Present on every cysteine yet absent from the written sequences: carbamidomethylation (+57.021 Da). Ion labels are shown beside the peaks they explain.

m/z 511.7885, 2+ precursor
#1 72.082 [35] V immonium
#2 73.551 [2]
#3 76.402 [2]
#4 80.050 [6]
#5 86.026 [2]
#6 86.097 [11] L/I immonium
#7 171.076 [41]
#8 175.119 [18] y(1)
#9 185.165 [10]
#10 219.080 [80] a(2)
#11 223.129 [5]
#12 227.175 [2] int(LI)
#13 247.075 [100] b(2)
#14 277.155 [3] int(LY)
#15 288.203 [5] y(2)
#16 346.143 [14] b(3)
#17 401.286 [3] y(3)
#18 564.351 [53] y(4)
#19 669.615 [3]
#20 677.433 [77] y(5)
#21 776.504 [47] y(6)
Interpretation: DMVLYLIR
P(correct): 0.99
PTMs: none; Monoisotopic mass: 1021.5630 Da; Share of listed intensity explained: 86%; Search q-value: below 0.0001; Protein match: 3-isopropylmalate dehydratase (leuC1, A0A060HE79); Species: Nitrososphaera viennensis; Neutral mass: 1021.562 Da

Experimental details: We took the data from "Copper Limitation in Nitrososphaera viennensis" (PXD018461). organism=Nitrososphaera viennensis EN76. Proteins were digested with trypsin. The spectra were recorded on Q Exactive Plus. Where isotope peaks gave a fragment's charge, it was converted to its singly charged m/z.